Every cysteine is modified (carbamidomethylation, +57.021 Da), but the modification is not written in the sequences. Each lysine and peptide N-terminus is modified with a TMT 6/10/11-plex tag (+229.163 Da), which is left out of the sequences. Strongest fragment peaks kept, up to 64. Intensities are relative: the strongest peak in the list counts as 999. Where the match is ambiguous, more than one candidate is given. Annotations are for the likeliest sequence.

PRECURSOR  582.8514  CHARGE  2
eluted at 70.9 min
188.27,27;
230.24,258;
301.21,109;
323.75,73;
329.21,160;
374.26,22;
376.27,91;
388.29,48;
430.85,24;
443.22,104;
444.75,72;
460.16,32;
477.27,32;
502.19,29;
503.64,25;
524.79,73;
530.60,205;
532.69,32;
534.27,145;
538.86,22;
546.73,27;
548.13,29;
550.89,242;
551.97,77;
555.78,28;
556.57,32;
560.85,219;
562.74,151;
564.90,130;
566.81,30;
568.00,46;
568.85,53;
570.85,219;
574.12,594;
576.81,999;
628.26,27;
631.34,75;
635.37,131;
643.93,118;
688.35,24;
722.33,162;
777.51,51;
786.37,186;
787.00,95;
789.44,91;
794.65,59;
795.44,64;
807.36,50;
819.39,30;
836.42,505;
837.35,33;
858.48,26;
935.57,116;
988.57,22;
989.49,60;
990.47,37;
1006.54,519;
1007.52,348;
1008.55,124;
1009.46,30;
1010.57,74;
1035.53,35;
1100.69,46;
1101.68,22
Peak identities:
a1 301.21
b1 329.21
y1 376.27
b2 443.22
y2 477.27
y3 534.27
parent-H2O 2+ 574.12
b4 631.34
y4 635.37
b5 688.35
y5 722.33
b6 789.44
y6-NH3 819.39
y6 836.42
y6 13C 837.35
Proposed sequence: VNSTGTK (prob. 0.99)
Modifications: only the fixed ones; Elemental formula: C44[13C]8H91N11[15N]2O16; Precursor error: -2.9 ppm; Matched intensity: 30%; Backbone bonds with an ion: 6 of 6; Source protein: Sterol-4-alpha-carboxylate 3-dehydrogenase, decarboxylating (Nsdhl, Q5PPL3); Position in protein: 109-115; Protein's organism: Rattus norvegicus; Neutral mass: 1163.688 Da; Order taken from the database: none

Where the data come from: Organism(s): Rattus norvegicus. Recorded for this sample: strain: Han Wistar (RjHan:WI); time: 12 weeks on diet; diet: CDAA and CSAA animals mixed in one TMT plex. The enzyme used for digestion was trypsin. Acquisition: CID on Orbitrap Fusion Lumos. Fragment masses are of low resolution, good to about 0.5 m/z.